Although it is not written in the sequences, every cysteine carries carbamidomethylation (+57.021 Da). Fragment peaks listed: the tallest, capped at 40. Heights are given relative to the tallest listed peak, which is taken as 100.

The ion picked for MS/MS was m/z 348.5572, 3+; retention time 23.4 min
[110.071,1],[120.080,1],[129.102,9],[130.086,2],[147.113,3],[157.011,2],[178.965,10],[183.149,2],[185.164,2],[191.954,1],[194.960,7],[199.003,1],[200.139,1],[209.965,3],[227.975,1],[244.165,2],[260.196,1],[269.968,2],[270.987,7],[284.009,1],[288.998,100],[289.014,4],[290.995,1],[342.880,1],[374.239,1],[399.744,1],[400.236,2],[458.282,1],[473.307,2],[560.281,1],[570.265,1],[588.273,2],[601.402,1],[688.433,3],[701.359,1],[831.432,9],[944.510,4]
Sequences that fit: {"KVQSKVNLK": "90%"}
Molecular formula: C46H86N14O13; Theoretical neutral mass: 1042.6499 Da; Backbone bonds with an ion: 7 of 8; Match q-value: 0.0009; Species: Homo sapiens; Measured neutral mass: 1042.650 Da; Residues the ladder does not order: V2-Q3
Matched peaks: 129.10 y1-H2O; 130.09 y1-NH3; 147.11 y1; 260.20 y2; 342.88 parent-NH3 3+; 374.24 y3; 399.74 y7-H2O 2+; 400.24 y7-NH3 2+; 458.28 y8 2+; 473.31 y4; 601.40 y5; 688.43 y6

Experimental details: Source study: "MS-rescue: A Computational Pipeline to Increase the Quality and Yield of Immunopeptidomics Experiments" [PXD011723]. Origin (species): Homo sapiens. No protease was added before measurement. Spectra from Orbitrap Fusion Lumos.